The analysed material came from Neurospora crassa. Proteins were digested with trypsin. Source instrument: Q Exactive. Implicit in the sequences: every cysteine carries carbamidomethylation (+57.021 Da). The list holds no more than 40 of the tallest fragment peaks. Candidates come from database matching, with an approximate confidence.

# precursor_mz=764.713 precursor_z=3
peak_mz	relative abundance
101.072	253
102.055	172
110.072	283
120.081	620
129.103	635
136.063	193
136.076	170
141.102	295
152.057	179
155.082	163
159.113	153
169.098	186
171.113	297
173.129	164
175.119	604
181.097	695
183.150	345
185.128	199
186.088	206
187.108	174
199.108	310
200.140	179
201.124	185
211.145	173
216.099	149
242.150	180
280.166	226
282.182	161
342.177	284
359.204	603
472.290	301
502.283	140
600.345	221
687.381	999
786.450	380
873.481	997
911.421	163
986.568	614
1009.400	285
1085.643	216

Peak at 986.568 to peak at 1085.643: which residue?
It works out to 99.075, which fits valine (V) (residue mass 99.068).

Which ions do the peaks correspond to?
- 101.07: imm. Q
- 159.11: int SV-CO
- 169.10: int SV-H2O
- 171.11: int PT-CO
- 173.13: int TV-CO
- 175.12: y1
- 181.10: int PT-H2O
- 183.15: int LP-CO
- 186.09: int NA
- 187.11: int SV
- 199.11: int PT
- 200.14: b2
- 201.12: int TV
- 211.15: int LP
- 216.10: int SQ
- 242.15: int QL
- 342.18: y3-NH3
- 359.20: y3
- 472.29: y4
- 600.35: y5
- 687.38: y6
- 786.45: y7
- 873.48: y8
- 911.42: b9-H3PO4
- 986.57: y9
- 1009.40: b9
- 1085.64: y10

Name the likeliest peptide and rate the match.
AKS(+79.97)DLDNANPTVLSVSQLPSR (99%)

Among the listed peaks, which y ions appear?
y1, y3, y4, y5, y6, y7, y8, y9 and y10.

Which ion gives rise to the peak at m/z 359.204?
m/z: 359.204 | Ion: y3 | Description: the last 3 residues (PSR), charge 1+